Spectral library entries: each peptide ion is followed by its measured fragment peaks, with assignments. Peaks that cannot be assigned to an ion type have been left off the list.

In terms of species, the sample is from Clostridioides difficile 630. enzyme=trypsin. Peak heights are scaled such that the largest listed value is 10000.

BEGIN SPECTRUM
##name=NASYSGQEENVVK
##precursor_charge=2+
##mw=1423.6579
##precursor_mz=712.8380
   peak_mz     I(rel) annotation
  418.1723        104     b4-H2O
  459.2925        212         y4
  505.2039        155     b5-H2O
  588.3381        299         y5
  717.3776        952         y6
  902.4570       4216         y8
  989.4861       9629         y9
 1152.5511       7354        y10
 1239.5839      10000        y11
END SPECTRUM
How sure: 99%

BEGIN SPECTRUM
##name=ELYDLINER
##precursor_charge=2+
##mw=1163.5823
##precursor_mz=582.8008
   peak_mz     I(rel) annotation
  279.0956        170     int YD
  388.1858        159     b3-H2O
  392.1813        166    int LYD
  401.1779        272     y3-NH3
  418.2043       2239         y3
  503.2135       4268     b4-H2O
  513.2783        158     y4-H2O
  514.2612        337     y4-NH3
  531.2881       7363         y4
  616.2977       2244     b5-H2O
  644.3732       9761         y5
  759.4005      10000         y6
  922.4625       9731         y7
END SPECTRUM
How sure: 99%